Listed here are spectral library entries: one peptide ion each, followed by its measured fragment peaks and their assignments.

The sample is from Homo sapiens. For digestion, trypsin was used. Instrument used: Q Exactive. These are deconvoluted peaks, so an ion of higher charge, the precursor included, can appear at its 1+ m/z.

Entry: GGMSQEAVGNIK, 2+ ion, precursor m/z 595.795
(101.072;5.0) imm. Q
(102.055;7.0) imm. E
(104.053;37.2) imm. M
(105.066;5.6)
(120.081;9.1)
(129.103;23.9) y1-H2O
(130.050;5.2)
(130.087;8.8) y1-NH3
(136.076;10.0)
(147.077;6.8)
(147.113;19.8) y1
(155.082;6.5)
(173.129;8.2)
(175.120;11.7)
(183.113;5.0)
(185.165;23.0)
(201.124;45.4)
(213.160;6.4)
(216.098;9.9)
(223.108;5.5)
(229.119;64.5)
(260.197;5.5) y2
(333.178;10.3)
(342.203;16.7)
(394.174;6.0)
(431.262;18.5) y4
(462.220;8.3)
(515.331;100.0)
(530.330;7.5) y5
(601.369;12.0) y6
(648.283;15.4)
(730.411;12.2) y7
(749.331;41.1)
(823.401;5.1)
(841.444;5.8) y8-NH3
(848.401;16.5)
(880.420;11.7)
(945.500;5.6) y9
(961.483;18.8)
(977.473;20.6)
Posterior probability: 99%

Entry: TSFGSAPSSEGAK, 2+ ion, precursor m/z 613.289
(101.072;9.6)
(110.072;21.7)
(112.088;9.2)
(115.087;8.7)
(116.071;11.5)
(120.081;83.1) imm. F
(129.103;37.5) y1-H2O
(130.087;11.6) y1-NH3
(136.076;10.9)
(143.082;15.3)
(147.113;16.6) y1
(154.050;8.3)
(155.082;6.4)
(158.093;7.0)
(161.092;21.7) a2
(171.077;11.2) b2-H2O
(175.119;100.0)
(185.092;6.3)
(189.088;15.4) b2
(205.097;7.5)
(207.114;11.2)
(244.166;6.8)
(255.146;17.8)
(272.172;51.1)
(274.122;8.4)
(275.172;9.8) y3
(285.135;8.0)
(288.203;6.5)
(292.130;7.2) internal SFG
(297.192;12.3)
(318.147;6.5) b3-H2O
(331.198;13.0)
(460.252;6.5)
(579.288;12.2)
(596.317;19.4)
(597.300;31.8)
(675.331;71.2) y7
(746.369;14.9) y8
(833.403;11.3) y9
(890.421;26.4) y10
Posterior probability: 99%

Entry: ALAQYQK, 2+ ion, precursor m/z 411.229
(101.072;7.2) imm. Q
(104.054;10.5)
(129.066;7.9)
(129.103;49.2) y1-H2O
(130.086;22.5) y1-NH3
(136.076;14.2) imm. Y
(141.066;8.0)
(147.113;29.6) y1
(157.134;100.0) a2
(172.116;9.7)
(173.093;8.8)
(173.129;32.2)
(175.120;12.3)
(183.077;5.7)
(185.129;26.5) b2
(196.145;11.2)
(197.129;10.2)
(200.103;27.3) internal AQ
(201.123;5.1)
(214.155;11.1)
(217.137;17.7)
(240.135;6.0)
(257.162;5.7) y2-H2O
(258.145;14.9) y2-NH3
(270.145;19.8)
(275.172;7.8) y2
(292.129;13.9) internal QY
(353.167;12.6)
(363.167;7.1) internal AQY
(438.235;21.6) y3
(450.197;7.0)
(542.223;6.0)
(549.270;7.0) y4-NH3
(577.285;8.8)
(578.292;25.1)
(620.310;5.3) y5-NH3
(637.331;37.5) y5
(673.312;7.0)
(780.422;6.3)
(801.417;9.9)
Posterior probability: 98%

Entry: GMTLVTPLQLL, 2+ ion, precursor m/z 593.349
(101.071;26.5) imm. Q
(102.068;20.1)
(113.071;30.7)
(120.081;9.1)
(124.081;10.2)
(132.102;49.0) y1
(133.086;32.8)
(158.097;15.7)
(161.074;21.0) a2
(177.112;10.0)
(183.150;16.7) internal PL-CO
(185.108;14.5)
(187.145;14.2) internal TL-CO
(189.070;29.4) b2
(197.129;12.5) internal TL-H2O
(199.109;12.7) internal TP
(211.144;21.8) internal PL
(215.139;19.8) internal TL
(242.150;32.8) internal LQ
(245.187;37.5) y2
(272.107;71.8) b3-H2O
(290.117;60.2) b3
(294.180;12.0) internal TPL-H2O
(312.191;14.3) internal TPL
(333.179;9.3)
(339.203;100.0) internal PLQ
(353.220;11.5)
(355.234;29.8) y3-H2O
(357.196;15.3)
(385.191;42.4) b4-H2O
(403.201;21.5) b4
(440.250;58.1) internal TPLQ
(452.287;21.6) internal PLQL
(457.247;8.6)
(484.259;9.2) b5-H2O
(535.323;12.1)
(553.335;21.9)
(583.382;27.1) y5
(585.308;16.5) b6-H2O
(684.429;28.4) y6
Posterior probability: 99%

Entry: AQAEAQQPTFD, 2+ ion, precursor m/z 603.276
(101.071;23.2) imm. Q
(104.053;42.2)
(120.081;100.0) imm. F
(129.103;38.9)
(136.076;35.7)
(141.102;15.6)
(143.082;86.6)
(147.113;24.6)
(169.098;14.7)
(171.113;17.6)
(175.120;93.2)
(181.098;24.8)
(183.077;20.3) b2-NH3
(184.108;13.7)
(191.085;87.4)
(199.108;17.9)
(200.103;49.3) b2
(201.087;16.3)
(203.121;20.4)
(215.139;14.7)
(219.080;67.5)
(237.124;14.0)
(242.151;15.5)
(243.134;21.6)
(271.140;15.2) b3
(272.121;15.3)
(281.113;39.7) y2
(288.203;20.0)
(311.135;17.1)
(328.164;14.2) internal AQQ
(479.214;29.9) y4
(487.741;17.0)
(519.254;24.4)
(682.315;21.7)
(707.346;14.6)
(769.349;32.2)
(806.372;15.5) y7
(856.380;68.4)
(975.486;25.2)
(987.417;38.5)
Posterior probability: 99%